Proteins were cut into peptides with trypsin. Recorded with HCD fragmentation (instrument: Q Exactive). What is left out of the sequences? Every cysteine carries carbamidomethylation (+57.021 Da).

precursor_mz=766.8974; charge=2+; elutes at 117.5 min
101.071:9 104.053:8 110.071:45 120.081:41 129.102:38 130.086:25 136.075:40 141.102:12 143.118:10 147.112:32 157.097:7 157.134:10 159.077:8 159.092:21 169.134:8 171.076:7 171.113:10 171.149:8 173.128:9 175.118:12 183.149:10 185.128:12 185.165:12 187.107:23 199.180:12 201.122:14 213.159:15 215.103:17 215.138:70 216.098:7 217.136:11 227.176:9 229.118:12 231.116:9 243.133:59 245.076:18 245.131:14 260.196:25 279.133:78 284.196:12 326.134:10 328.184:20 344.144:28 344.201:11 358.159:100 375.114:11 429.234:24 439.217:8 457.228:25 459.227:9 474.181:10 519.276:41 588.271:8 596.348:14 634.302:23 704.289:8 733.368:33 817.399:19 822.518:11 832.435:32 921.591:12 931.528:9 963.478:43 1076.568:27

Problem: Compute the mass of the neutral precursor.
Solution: Multiplying (m/z − 1.00728) by 2 gives a neutral mass of 1531.780 Da.

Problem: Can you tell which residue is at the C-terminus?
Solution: K (lysine).

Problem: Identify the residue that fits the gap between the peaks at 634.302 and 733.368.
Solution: Subtraction gives 99.066, which matches the residue mass of valine (V) (99.068).

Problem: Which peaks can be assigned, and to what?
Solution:
- 104.05: Imm-M
- 129.10: y1-H2O+
- 130.09: y1-NH3+
- 147.11: y1+
- 185.17: int VL-CO
- 187.11: int DV-CO
- 201.12: int DI-CO
- 213.16: int VL
- 215.10: int DV
- 215.14: a2+
- 217.14: int LM-CO
- 229.12: int DI
- 231.12: int MV
- 243.13: b2+
- 245.08: int ED
- 245.13: int LM
- 260.20: y2+
- 326.13: int EDV-H2O
- 328.18: int DVL
- 344.14: int EDV
- 344.20: int VLM
- 358.16: b3+
- 375.11: int DGSD
- 429.23: a4+
- 439.22: b4-H2O+
- 457.23: b4+
- 459.23: int DVLM
- 519.28: y5+
- 634.30: y6+
- 733.37: y7+
- 832.44: y8+
- 963.48: y9+
- 1076.57: y10+

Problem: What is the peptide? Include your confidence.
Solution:
1) IEDVLMVVDGSDIK (almost certain)

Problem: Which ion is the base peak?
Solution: Identity of m/z 358.159: b3+ - the first 3 residues (IED), charge 1+.

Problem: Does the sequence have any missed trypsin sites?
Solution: None were missed.